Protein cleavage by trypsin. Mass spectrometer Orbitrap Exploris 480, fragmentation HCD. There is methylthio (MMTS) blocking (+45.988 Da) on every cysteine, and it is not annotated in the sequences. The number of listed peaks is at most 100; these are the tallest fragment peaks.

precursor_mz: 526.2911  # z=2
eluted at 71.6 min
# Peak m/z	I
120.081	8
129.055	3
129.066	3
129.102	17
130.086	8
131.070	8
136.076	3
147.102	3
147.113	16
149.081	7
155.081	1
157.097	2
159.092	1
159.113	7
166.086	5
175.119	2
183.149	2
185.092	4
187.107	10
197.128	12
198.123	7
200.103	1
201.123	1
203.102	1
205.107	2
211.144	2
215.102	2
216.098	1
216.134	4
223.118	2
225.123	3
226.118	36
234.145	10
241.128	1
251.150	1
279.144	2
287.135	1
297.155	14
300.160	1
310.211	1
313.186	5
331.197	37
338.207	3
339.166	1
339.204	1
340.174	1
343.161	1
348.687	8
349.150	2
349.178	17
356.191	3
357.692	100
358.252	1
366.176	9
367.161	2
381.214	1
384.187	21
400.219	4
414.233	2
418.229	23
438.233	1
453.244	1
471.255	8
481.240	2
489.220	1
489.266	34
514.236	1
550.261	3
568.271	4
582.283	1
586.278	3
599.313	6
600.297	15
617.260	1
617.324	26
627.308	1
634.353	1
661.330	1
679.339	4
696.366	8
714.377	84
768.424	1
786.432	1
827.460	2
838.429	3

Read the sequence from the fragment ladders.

The precursor m/z of 526.2911 at charge 2+ translates to a neutral mass of 1050.568 Da.

Reading the y ions from the C-terminus, with water plus a proton (19.018) as the start:
y1 147.113: +128.095 = K
y2 234.145: +87.032 = S
y3 331.197: +97.052 = P
y4 418.229: +87.032 = S
y5 489.266: +71.037 = A
y6 617.324: +128.058 = Q
y7 714.377: +97.053 = P
y8 827.460: +113.083 = L/I
From the end of the y ladder to the whole peptide (MH+): 224.11 = residues not identified by this step

For the b series, read from the N-terminus and start from a proton (1.007):
b? 225.123: +224.116 = residues not identified by this step
b? 338.207: +113.084 = L/I
b? 634.353: +296.146 = residues not identified by this step

Sequence with mass gaps: [gap 224.116]LPQASPSK. L stands for leucine or isoleucine, which have the same mass.

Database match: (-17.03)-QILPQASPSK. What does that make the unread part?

(-17.03)-QI accounts for the 224.116 gap (calc. 224.116).
Total: 1050.571 Da calculated, 1050.568 Da from the precursor.

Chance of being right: 0.99
Ions assigned: 357.692 is y7(2+), 714.377 is y7, 331.197 is y3, 226.118 is internal PQ, 489.266 is y5, 617.324 is y6, 418.229 is y4, 384.187 is internal PQAS, 129.102 is y1-18, 349.178 is y7-17(2+), 147.113 is y1, 600.297 is y6-17, 297.155 is internal PQA, 197.128 is a2, 234.145 is y2, 471.255 is y5-18, 696.366 is y7-18, 130.086 is y1-17, 348.687 is y7-18(2+), 198.123 is internal PQ-28, 599.313 is y6-18, 313.186 is y3-18, 185.092 is internal SP, 216.134 is y2-18, 400.219 is y4-18, 568.271 is internal PQASPS, 225.123 is b2, 338.207 is b3, 481.240 is internal PQASP, 157.097 is internal SP-28, 414.233 is y8(2+), 827.460 is y8, 211.144 is internal LP, 183.149 is internal LP-28, 200.103 is internal QA, 634.353 is b6, 287.135 is internal QAS, 300.160 is y6-18(2+), 339.204 is internal LPQ, 343.161 is internal ASPS, 310.211 is a3